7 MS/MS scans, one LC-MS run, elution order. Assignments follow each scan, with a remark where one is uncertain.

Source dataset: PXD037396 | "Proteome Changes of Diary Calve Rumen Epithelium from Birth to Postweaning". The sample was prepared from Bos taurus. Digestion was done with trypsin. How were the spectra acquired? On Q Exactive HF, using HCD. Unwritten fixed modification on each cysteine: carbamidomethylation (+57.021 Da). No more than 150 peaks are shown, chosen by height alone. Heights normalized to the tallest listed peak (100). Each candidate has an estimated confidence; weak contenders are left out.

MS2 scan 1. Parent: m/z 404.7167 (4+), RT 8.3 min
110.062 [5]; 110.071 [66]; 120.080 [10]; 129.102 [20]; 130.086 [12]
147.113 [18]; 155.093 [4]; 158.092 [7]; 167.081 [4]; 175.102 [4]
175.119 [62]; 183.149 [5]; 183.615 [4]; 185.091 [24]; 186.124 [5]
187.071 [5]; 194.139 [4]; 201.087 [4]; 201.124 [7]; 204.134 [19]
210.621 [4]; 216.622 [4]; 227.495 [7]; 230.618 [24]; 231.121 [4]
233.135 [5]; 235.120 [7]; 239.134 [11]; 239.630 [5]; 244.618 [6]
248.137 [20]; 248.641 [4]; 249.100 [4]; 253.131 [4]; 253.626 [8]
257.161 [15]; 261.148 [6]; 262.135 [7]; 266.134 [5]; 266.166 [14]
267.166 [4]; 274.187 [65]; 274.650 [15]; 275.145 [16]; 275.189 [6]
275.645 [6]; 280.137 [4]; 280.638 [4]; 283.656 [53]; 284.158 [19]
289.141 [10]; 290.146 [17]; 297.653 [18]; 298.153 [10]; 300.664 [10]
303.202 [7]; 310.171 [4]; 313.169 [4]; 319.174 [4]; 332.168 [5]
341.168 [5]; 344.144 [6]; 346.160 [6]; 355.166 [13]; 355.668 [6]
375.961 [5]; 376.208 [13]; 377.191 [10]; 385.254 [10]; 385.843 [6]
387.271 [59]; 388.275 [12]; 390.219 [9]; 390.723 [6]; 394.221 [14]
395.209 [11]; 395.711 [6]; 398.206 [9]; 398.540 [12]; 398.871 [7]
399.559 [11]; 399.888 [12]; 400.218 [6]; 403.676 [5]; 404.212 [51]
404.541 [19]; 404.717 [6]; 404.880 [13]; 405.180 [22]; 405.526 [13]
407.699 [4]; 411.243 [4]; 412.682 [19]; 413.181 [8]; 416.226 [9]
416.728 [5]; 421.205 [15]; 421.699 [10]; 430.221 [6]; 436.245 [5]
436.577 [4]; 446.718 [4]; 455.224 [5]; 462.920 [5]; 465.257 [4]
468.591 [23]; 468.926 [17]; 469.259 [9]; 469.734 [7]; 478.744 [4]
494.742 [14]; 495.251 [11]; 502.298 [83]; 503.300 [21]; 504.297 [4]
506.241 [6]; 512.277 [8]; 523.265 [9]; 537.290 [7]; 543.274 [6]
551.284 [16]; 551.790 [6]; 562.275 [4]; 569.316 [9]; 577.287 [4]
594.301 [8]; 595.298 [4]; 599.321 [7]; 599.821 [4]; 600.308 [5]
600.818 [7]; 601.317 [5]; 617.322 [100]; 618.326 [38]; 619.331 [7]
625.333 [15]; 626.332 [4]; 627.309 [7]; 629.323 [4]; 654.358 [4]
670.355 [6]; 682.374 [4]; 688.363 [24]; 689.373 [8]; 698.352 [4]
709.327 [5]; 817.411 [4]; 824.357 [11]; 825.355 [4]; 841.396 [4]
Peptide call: YKTLTDHEPSGIVR
Est. probability: 0.50
Also possible: KGQVEGEVDLVGMVR (prob. 0.05); something else (prob. 0.45)
Peak annotations (top candidate): 110.07 [immonium H] | 158.09 [y1-NH3] | 175.12 [y1] | 194.14 [y3++] | 257.16 [y2-NH3] | 266.17 [y5++] | 274.19 [y2] | 275.19 [y2 M+1] | 387.27 [y3] | 388.28 [y3 M+1] | 400.22 [parent-H2O++++] | 404.72 [parent++++] | 430.22 [b7++] | 494.74 [b8++] | 543.27 [b9++]

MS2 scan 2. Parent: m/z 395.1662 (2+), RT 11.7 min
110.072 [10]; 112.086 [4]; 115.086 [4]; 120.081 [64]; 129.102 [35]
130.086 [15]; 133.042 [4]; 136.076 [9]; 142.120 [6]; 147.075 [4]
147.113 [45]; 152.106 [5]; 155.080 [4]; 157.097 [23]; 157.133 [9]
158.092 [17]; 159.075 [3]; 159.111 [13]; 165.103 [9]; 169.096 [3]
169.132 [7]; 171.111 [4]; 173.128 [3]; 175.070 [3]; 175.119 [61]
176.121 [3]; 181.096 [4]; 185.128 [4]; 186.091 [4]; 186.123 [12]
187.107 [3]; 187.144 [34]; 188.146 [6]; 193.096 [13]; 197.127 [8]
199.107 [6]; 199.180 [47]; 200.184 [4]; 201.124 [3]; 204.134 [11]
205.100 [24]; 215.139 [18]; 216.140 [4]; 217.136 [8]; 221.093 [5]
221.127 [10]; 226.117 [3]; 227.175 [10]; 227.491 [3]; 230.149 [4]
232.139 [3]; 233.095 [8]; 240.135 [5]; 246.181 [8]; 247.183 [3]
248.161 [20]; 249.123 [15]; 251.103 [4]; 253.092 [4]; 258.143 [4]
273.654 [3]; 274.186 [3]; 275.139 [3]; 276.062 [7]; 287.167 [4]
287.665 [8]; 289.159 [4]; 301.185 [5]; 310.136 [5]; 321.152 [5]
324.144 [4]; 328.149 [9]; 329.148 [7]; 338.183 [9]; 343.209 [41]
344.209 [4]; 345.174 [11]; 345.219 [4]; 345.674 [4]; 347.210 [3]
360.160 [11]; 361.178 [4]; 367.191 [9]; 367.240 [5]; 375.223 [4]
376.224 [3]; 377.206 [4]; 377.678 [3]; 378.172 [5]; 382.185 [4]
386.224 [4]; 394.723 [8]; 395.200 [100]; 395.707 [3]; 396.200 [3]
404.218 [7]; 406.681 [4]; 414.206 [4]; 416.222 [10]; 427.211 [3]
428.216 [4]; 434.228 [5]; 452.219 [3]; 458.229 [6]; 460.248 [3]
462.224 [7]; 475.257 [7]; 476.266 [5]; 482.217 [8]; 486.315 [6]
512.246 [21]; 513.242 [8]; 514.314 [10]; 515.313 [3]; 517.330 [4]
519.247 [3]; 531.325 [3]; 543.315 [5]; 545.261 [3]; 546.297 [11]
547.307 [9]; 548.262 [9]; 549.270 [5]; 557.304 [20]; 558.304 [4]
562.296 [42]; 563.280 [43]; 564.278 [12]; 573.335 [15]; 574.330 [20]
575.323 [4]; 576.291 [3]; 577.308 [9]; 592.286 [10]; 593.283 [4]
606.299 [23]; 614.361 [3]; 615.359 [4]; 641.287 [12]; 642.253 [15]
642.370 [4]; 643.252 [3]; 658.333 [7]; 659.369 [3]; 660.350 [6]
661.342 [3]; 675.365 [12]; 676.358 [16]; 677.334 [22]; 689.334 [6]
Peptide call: EDEDPGK
Est. probability: 0.55
Also possible: something else (prob. 0.45)
Peak annotations: 129.10 [y1-H2O] | 130.09 [y1-NH3] | 147.11 [y1] | 186.12 [y2-H2O] | 187.11 [y2-NH3] | 204.13 [y2] | 301.19 [y3] | 416.22 [y4] | 545.26 [y5]

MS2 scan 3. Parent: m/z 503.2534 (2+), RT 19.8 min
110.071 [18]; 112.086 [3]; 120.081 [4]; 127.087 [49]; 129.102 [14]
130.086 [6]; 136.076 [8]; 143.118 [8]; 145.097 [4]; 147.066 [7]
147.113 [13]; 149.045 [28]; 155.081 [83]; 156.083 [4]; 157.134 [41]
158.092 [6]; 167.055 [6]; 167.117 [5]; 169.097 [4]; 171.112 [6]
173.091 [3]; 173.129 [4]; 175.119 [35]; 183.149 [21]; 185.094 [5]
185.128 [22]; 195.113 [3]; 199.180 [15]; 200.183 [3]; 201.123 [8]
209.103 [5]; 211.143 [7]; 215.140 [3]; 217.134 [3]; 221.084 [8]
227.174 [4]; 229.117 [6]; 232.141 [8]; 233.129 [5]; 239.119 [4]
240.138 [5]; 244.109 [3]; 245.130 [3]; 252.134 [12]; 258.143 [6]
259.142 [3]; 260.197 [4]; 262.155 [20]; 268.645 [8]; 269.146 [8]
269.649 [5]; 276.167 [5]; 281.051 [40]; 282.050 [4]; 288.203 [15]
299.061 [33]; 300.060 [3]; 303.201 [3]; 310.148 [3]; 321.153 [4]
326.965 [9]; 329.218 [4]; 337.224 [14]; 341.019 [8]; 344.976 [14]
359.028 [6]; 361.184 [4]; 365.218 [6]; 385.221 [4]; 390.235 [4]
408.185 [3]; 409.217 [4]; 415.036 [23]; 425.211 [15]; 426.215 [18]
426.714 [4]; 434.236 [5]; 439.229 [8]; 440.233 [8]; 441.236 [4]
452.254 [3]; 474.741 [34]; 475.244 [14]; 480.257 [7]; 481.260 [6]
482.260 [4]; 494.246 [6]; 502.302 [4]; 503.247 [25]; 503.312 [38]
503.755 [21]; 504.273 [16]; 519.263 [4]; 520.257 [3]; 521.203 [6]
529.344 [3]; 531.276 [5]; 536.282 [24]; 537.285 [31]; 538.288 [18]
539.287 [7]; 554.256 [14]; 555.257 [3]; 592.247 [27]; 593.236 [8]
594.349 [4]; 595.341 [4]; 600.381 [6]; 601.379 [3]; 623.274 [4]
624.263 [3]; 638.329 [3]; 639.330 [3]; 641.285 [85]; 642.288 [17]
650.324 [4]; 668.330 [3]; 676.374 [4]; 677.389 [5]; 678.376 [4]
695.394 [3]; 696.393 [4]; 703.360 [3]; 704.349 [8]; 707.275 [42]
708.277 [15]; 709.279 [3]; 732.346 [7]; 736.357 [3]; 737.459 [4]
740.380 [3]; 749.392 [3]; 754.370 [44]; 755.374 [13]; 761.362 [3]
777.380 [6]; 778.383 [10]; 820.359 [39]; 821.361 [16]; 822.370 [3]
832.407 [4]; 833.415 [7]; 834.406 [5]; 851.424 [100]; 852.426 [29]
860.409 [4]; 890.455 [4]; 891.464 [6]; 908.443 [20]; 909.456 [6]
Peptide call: unassigned

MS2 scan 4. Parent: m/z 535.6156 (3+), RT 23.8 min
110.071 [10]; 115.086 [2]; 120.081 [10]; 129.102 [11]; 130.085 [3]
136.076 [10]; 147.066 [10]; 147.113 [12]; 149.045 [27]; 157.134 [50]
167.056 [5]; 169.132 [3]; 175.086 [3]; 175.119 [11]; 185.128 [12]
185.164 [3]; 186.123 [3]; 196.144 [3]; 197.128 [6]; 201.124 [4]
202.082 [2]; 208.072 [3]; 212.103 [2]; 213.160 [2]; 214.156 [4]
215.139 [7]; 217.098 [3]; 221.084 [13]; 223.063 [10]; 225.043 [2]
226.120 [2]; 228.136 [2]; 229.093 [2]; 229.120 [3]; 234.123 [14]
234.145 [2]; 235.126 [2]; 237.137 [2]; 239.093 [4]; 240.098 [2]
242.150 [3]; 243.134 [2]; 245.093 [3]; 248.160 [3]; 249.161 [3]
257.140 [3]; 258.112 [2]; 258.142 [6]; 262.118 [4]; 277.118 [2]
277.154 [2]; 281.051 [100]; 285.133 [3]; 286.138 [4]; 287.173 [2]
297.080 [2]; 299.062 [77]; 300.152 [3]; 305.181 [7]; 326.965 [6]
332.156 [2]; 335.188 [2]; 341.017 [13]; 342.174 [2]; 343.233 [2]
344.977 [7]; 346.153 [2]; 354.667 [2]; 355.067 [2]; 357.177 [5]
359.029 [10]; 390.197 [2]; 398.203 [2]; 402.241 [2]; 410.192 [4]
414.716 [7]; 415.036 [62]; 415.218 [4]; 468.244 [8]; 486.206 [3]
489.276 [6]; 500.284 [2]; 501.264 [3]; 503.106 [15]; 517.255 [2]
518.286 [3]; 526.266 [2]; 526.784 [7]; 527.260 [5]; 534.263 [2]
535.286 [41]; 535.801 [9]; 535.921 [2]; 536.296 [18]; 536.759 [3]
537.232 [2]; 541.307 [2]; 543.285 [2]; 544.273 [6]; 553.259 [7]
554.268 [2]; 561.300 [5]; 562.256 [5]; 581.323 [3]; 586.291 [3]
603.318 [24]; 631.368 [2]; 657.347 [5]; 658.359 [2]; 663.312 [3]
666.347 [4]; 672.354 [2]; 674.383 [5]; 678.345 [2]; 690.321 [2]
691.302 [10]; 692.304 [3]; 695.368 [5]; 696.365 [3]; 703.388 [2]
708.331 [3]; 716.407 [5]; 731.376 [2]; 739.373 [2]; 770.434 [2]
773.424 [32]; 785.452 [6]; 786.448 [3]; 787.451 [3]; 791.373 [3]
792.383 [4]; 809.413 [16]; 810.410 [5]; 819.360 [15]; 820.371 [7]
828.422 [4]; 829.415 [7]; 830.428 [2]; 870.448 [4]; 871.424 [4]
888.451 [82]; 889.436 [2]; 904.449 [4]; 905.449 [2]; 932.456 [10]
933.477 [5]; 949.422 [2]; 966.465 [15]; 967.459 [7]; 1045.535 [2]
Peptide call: unknown

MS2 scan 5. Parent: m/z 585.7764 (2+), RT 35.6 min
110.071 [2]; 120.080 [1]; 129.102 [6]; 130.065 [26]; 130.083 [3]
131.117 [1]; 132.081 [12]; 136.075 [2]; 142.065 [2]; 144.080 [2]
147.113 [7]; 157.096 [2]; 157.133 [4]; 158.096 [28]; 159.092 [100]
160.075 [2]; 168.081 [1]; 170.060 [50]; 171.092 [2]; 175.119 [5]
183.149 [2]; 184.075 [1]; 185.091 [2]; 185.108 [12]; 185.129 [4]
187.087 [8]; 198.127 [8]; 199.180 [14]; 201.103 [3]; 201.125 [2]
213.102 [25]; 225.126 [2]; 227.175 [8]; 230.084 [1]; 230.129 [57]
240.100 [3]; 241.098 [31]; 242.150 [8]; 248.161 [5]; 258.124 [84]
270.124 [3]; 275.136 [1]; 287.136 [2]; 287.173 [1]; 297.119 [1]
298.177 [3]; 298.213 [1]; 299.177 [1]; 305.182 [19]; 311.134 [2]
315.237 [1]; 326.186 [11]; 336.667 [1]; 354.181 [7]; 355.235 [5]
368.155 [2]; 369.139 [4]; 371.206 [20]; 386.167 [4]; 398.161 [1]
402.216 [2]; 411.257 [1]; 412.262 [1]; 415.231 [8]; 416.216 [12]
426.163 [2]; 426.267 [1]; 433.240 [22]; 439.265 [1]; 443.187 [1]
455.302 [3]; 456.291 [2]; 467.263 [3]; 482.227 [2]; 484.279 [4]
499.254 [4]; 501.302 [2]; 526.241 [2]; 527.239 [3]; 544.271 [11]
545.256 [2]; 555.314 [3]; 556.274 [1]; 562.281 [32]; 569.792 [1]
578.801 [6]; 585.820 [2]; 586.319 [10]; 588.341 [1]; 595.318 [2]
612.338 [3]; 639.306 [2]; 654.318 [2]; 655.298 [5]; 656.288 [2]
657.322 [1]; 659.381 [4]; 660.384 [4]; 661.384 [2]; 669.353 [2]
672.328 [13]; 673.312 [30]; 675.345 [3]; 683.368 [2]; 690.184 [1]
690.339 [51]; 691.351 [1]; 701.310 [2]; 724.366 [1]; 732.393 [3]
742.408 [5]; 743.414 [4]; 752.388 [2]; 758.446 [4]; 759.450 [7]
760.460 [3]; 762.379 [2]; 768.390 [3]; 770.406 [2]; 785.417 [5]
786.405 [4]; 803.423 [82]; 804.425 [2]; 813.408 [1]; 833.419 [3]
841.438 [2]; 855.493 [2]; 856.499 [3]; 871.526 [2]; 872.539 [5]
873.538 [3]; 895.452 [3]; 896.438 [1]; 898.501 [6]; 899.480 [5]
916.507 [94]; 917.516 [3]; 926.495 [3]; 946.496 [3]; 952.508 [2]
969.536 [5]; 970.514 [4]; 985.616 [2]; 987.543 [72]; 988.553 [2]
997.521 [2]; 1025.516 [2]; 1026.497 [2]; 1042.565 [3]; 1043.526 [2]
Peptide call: unassigned

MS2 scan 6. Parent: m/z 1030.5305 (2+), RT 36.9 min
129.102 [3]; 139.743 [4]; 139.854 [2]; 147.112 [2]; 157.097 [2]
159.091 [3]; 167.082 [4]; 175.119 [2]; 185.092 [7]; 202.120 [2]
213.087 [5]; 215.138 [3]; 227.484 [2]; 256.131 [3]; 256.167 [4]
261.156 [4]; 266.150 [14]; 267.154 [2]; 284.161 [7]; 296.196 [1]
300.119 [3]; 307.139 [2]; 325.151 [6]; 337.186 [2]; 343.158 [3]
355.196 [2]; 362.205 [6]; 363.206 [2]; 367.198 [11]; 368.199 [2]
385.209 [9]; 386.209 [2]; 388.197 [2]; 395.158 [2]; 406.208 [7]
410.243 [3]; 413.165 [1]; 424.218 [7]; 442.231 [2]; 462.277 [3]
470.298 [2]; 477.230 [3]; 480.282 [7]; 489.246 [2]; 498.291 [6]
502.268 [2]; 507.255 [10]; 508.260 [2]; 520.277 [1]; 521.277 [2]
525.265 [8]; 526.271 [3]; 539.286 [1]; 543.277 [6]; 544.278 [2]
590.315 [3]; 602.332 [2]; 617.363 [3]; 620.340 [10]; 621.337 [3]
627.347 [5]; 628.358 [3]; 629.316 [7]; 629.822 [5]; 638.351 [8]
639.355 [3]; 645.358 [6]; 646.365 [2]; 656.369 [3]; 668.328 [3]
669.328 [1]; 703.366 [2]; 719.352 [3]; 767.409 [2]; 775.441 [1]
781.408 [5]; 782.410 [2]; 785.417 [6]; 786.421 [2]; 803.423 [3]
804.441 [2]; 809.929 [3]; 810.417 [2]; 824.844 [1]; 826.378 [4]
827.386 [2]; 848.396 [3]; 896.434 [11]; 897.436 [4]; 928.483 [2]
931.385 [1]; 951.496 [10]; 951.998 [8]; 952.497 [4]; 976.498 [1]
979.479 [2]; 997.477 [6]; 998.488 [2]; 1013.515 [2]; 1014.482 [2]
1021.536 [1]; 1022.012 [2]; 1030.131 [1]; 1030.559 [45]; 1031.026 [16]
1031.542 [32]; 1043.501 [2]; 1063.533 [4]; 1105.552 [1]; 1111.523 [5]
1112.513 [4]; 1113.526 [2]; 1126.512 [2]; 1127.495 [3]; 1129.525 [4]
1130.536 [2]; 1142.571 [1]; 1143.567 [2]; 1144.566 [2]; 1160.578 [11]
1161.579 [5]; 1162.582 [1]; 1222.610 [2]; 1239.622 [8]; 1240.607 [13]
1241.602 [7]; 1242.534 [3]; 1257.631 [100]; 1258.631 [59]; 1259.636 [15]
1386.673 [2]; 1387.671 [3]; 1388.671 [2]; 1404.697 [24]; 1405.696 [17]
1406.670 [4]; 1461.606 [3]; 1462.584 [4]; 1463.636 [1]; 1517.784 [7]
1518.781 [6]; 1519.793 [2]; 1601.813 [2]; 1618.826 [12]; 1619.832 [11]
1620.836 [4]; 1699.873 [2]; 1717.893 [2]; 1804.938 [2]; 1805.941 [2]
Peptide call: unassigned

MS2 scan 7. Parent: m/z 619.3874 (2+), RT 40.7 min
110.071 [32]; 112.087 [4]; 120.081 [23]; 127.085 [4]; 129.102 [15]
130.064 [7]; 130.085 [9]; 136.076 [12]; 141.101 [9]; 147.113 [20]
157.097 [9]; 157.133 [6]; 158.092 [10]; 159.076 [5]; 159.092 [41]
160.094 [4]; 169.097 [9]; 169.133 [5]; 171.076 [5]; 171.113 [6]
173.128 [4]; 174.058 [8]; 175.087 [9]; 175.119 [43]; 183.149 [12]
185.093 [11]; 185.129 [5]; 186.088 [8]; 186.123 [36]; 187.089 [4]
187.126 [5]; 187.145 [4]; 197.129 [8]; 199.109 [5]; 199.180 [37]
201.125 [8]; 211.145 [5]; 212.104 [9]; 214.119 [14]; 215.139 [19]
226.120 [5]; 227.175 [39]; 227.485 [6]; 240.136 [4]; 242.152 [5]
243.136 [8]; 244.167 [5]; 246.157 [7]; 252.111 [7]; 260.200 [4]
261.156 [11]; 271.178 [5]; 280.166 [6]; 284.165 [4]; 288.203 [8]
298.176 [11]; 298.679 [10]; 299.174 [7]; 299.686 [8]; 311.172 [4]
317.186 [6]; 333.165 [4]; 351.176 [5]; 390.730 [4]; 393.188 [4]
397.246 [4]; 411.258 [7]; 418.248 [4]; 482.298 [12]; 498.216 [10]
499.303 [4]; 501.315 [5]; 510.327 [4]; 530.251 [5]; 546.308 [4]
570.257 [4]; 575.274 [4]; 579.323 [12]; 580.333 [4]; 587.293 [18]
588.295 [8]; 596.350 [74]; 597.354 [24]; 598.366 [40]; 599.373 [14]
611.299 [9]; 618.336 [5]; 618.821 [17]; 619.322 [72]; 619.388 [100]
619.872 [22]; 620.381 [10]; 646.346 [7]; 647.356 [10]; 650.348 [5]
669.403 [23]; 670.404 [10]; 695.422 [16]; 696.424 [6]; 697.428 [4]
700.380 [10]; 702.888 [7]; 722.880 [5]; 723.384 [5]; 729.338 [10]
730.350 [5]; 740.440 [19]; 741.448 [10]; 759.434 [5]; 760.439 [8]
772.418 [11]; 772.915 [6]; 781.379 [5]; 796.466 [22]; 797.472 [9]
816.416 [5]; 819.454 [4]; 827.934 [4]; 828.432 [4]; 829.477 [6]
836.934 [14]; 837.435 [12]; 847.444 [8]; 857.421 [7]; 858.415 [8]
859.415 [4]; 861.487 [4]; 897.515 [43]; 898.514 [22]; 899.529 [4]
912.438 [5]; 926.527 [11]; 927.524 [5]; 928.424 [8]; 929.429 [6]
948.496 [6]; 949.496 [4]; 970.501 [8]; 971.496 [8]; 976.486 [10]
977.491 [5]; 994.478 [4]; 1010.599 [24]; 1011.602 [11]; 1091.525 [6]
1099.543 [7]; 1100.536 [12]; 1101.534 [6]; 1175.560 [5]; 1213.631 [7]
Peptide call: no reliable match
A peptide near this m/z would explain some peaks: RAPFDLFENK (2+), giving 147.11 [y1] | 261.16 [y2] | 587.29 [b5] | 650.35 [y5] | 700.38 [b6] | 847.44 [b7] | 976.49 [b8]